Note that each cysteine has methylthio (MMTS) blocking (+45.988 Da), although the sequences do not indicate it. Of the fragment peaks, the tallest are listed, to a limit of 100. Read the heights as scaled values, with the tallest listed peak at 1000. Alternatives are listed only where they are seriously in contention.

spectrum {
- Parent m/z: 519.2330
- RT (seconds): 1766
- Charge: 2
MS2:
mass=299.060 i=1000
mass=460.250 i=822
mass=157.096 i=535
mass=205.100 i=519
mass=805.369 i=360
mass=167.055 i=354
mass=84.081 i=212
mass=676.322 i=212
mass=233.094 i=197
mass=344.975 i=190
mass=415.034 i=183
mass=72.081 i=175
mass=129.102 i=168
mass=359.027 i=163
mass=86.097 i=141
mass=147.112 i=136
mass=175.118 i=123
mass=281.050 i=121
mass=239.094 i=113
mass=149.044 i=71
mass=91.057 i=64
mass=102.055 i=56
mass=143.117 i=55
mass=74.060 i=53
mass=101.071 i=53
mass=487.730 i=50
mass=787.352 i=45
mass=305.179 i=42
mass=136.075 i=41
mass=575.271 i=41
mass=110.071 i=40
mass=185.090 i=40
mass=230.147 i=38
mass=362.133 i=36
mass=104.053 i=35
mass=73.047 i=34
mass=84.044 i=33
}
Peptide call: TMETDPSTR
Reliability: high
Mods: none
Precursor mass error: +1.9 ppm
Matched intensity: 39%
Backbone bonds with an ion: 5 of 8
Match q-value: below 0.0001
Protein match: Polyamine transporter 4 (TPO4, Q12256)
Protein positions: 586-594
Species: Saccharomyces cerevisiae
Neutral mass: 1036.451 Da
Annotation:
175.118 y1+
460.250 y4+
575.271 y5+
676.322 y6+
805.369 y7+
233.094 b2+
362.133 b3+
787.352 y7-H2O+
74.060 a1+
205.100 a2+
84.044 imm(E-H2O)
102.055 imm(E)
104.053 imm(M)

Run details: The sample is from Saccharomyces cerevisiae. The sample: material: whole cell lysate, affinity pulldown eluate; medium: YPD; time: mid-exponential phase. The proteins were cleaved with trypsin. The instrument in this experiment was Q Exactive.